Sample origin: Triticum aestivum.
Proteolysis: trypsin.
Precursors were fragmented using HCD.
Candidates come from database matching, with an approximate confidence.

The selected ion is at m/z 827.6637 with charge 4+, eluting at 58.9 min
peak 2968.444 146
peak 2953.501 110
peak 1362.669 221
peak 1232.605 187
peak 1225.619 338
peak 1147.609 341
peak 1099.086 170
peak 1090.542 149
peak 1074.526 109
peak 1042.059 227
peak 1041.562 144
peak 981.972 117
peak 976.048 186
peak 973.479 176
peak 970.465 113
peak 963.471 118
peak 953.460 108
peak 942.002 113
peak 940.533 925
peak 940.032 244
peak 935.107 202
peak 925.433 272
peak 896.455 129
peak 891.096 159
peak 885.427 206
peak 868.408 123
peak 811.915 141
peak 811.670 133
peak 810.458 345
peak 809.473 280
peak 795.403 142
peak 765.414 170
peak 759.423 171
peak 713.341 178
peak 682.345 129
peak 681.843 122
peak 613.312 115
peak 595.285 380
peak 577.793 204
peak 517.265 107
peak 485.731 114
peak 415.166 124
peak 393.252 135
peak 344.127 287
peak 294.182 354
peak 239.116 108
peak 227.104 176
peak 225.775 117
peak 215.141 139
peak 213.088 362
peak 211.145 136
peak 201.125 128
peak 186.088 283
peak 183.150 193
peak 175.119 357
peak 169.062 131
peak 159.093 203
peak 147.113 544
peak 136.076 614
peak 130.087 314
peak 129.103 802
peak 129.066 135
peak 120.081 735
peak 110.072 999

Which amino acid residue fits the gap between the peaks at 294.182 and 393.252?
That is a gap of 99.070, so it matches valine (V) (residue mass 99.068).

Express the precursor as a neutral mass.
First m/z − 1.00728, then × 4: 3306.626 Da.

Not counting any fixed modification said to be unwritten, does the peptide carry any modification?
Yes. What should be reported: oxidation on M14.

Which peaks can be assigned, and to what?
110.07 = immonium H | 129.10 = y1-H2O | 120.08 = immonium F | 147.11 = y1 | 294.18 = y2 | 1225.62 = b10 | 130.09 = y1-NH3 | 925.43 = b15++ | 1362.67 = b11 | 577.79 = b9++ | 159.09 = immonium W | 1232.61 = y12 | 973.48 = y18++ | 891.10 = b24+++ | 1090.54 = y10 | 795.40 = y28++++ | 393.25 = y3 | 896.46 = y8 | 682.35 = b11++ iso1 | 868.41 = b14++ | 681.84 = b11++ | 981.97 = b16++ | 613.31 = b10++ | 485.73 = b7++ | 970.47 = b7 | 239.12 = a2 | 517.27 = y9++

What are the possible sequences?
* EHDRFWVLAAHPEM(+15.99)NLLAAGHDSGMIVFK | very likely